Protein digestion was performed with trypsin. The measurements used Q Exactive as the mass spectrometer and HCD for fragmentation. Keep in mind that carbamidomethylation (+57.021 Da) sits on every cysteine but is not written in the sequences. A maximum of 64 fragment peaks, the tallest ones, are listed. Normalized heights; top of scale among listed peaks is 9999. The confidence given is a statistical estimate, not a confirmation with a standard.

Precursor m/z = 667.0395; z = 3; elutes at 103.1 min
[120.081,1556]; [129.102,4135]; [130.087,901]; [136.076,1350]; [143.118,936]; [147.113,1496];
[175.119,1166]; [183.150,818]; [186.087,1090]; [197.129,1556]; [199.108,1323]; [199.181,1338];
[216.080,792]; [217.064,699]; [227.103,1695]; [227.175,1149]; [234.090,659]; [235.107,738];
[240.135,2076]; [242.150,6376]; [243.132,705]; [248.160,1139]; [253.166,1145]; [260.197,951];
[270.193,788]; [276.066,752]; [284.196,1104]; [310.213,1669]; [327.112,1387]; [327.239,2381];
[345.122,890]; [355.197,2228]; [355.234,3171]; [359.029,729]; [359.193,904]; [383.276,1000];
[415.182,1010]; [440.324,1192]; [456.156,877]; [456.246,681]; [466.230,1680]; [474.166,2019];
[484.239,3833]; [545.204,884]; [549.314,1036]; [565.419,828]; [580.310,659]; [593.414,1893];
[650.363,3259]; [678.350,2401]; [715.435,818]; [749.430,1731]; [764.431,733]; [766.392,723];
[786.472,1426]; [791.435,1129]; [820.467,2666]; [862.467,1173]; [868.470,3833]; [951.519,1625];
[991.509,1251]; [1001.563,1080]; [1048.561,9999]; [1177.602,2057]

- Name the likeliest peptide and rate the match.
  AGILLPEKEPMAVTNFIR [99%]

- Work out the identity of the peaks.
  175.119 -> y1, 549.314 -> y4, 650.363 -> y5, 749.430 -> y6, 820.467 -> y7, 1048.561 -> y9, 1177.602 -> y10, 242.150 -> b3, 355.234 -> b4, 327.239 -> a4, 284.196 -> int. GIL, 355.197 -> int. PEK, 484.239 -> int. PEKE, 120.081 -> imm(F)
Apparently also in the isolation window: LRLPLCDMSQANLEVLK, charge 3, m/z 667.36; its peaks: 147.113 -> y1, 260.197 -> y2, 270.193 -> b2, 383.276 -> b3, 593.414 -> b5, 715.435 -> y6, 786.472 -> y7, 868.470 -> b7, 1001.563 -> y9